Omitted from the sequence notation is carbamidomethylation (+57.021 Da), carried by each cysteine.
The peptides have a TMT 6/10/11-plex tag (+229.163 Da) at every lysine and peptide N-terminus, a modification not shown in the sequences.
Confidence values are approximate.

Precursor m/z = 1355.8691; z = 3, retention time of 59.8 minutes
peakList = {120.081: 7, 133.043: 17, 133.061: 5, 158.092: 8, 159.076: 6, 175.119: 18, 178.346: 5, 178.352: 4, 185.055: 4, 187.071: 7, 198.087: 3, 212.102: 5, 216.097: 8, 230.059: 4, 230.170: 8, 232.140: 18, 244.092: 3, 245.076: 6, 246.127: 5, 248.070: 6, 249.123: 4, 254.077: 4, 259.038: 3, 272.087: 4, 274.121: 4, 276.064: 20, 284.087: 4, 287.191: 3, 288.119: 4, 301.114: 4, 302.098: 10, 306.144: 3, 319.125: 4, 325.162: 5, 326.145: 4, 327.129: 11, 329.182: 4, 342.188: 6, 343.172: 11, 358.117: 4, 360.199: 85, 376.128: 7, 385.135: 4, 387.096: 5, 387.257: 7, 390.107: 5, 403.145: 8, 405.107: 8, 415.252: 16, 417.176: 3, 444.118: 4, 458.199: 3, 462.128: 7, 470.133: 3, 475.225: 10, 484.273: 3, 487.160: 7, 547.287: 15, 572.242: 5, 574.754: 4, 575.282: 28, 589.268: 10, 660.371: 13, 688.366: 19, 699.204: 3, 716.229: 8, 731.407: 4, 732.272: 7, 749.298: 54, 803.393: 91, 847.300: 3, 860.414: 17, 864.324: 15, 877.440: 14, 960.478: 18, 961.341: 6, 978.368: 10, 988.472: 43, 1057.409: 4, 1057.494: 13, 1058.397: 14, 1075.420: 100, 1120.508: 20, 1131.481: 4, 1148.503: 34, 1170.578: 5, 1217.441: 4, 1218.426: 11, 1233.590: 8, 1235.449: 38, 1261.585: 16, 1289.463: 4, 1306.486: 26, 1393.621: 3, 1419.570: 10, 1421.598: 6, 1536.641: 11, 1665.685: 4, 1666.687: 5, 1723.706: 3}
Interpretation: GQCLDGQCICDEGFTGEDCSQLACPNDCNDQGR
Assignment confidence: confident, 99%
Modifications: only the fixed ones
Monoisotopic mass: 4064.5961 Da
Precursor mass error: -2.6 ppm
Bonds covered: 23 of 32
Source protein: Tenascin (Tnc, Q80YX1)
Observed mass: 4064.585 Da
What each peak is:
120.081  imm. F
133.043  imm. C(cam)
158.092  y1-NH3
159.076  internal-TG
175.119  y1
187.071  internal-EG
198.087  internal-SQ-H2O
212.102  internal-PN
216.097  internal-SQ
230.059  internal-CS-H2O
230.170  tag ion
232.140  y2
244.092  internal-DQ
245.076  internal-DE
246.127  internal-CL-CO
248.070  internal-CS
249.123  internal-FT
274.121  internal-CL
276.064  internal-CD
284.087  internal-DEG-H2O
287.191  b1
288.119  internal-TGE
301.114  internal-DGQ
302.098  internal-DEG
306.144  internal-GFT
327.129  internal-PND
329.182  internal-SQL
342.188  y3-H2O
343.172  y3-NH3
358.117  internal-CSQ-H2O
360.199  y3
376.128  internal-CSQ
387.096  internal-CDE-H2O
387.257  a2
390.107  internal-NDC
403.145  internal-TGED
405.107  internal-CDE
415.252  b2
458.199  y4-NH3
462.128  internal-CDEG
475.225  y4
487.160  internal-CPND
547.287  a3
572.242  y5-NH3
575.282  b3
589.268  y5
660.371  a4
688.366  b4
716.229  internal-PNDCND
732.272  y6-NH3
749.298  y6
803.393  b5
847.300  y7-NH3
860.414  b6
864.324  y7
960.478  a7
961.341  y8-NH3
978.368  y8
988.472  b7
1057.409  y9-H2O
1058.397  y9-NH3
1075.420  y9
1120.508  a8
1131.481  b8-NH3
1148.503  b8
1217.441  y10-H2O
1218.426  y10-NH3
1233.590  a9
1235.449  y10
1261.585  b9
1289.463  y11-NH3
1306.486  y11
1419.570  y12
1536.641  b11
1665.685  b12
1666.687  b12 13C

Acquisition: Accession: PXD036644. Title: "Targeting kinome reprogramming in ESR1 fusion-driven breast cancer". Organisms in this study: Homo sapiens and Mus musculus. Recorded for this sample: material: patient-derived xenograft tumor; clinical group: ER-positive breast cancer; fraction: 04. The sample was digested using trypsin. MS instrument: LTQ Orbitrap | fragmentation: HCD.